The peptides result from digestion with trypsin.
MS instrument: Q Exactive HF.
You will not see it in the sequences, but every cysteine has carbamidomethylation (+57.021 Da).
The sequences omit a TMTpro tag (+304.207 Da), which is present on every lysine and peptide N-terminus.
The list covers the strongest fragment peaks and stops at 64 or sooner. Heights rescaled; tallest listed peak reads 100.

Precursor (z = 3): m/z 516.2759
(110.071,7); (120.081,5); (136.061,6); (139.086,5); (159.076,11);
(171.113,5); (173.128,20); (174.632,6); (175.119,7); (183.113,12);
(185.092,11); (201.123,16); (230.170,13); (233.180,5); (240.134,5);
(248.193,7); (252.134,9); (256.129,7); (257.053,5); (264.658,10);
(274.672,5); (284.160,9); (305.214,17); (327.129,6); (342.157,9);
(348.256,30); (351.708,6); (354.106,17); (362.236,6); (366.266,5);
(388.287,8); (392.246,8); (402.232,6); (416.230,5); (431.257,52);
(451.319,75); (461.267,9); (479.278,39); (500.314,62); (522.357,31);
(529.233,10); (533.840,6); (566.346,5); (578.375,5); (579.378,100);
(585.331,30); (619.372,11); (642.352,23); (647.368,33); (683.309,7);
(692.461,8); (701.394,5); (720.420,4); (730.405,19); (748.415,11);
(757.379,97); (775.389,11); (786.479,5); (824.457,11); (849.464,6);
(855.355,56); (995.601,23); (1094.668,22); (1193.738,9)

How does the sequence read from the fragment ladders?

Converting the precursor at m/z 516.2759 (3+) to neutral mass gives 1545.806 Da.

Here is the y series, read from the C-terminus and starting from water plus a proton (19.018):
y1 451.319: +432.301 = K(+304.21)
y2 522.357: +71.038 = A
y3 579.378: +57.021 = G
y4 692.461: +113.083 = L/I
MH+ minus the last y ion: 854.35 = a gap of unknown composition

b ions: N-terminus first, starting mass one proton (1.007):
b1 362.236: +361.229 = G with the terminal +304.21
b2 529.233: +166.997 = S(+79.97)
b4 683.309: +154.076 = a gap that may be G + P (this step gives no order)
b6 855.355: +172.046 = a gap that may be D + G (this step gives no order)

These steps get as far as GS(ph)[154.076][172.046]LGAK, leaving the gaps open. I and L are not distinguished.

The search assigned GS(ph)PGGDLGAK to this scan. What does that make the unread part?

- PG: calculated 154.074, observed 154.076
- GD: calculated 172.048, observed 172.046
The peptide's calculated mass is 1545.805 Da.

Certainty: 99%
Assigned peaks: internal LG (171.113); tag ion (305.214); internal PGGD (327.129); b1 (362.236); b2-H3PO4 (431.257); y1 (451.319); y7 2+ (461.267); y2 (522.357); b2 (529.233); y3 (579.378); b4-H3PO4 (585.331); b5-H3PO4 (642.352); b4 (683.309); y4 (692.461); b6-H3PO4 (757.379); b6 (855.355)